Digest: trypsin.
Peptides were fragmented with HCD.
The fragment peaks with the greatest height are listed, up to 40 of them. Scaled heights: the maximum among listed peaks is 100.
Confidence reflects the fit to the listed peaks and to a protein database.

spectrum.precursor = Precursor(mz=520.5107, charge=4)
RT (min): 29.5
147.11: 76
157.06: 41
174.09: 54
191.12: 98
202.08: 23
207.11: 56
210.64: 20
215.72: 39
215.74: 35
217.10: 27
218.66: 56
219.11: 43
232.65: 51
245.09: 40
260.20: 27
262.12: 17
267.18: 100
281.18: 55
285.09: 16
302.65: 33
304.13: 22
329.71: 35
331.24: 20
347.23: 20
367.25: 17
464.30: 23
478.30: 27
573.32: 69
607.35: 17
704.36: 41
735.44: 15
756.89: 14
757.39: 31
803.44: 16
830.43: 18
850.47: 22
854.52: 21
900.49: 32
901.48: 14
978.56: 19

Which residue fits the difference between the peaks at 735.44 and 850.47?
The match is aspartate (D): gap 115.03, residue mass 115.03.

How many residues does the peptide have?
17 residues in total.

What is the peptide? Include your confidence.
NSFAFNEQYKDKEFALK, very strong, 99%

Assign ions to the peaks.
- y1, 147.11
- y2, 260.20
- y3, 331.24
- y4, 478.30
- y5, 607.35
- y6, 735.44
- y7, 850.47
- y8, 978.56
- y12++, 756.89
- y13++, 830.43
- b2, 202.08
- a2, 174.09
Looks chimeric with: LPRPPPPVMPESLK, 3+, precursor 519.97. Ions: y3 347.23, b3 367.25, b4 464.30, y5 573.32, y6 704.36, y7 803.44, b8 854.52, y8 900.49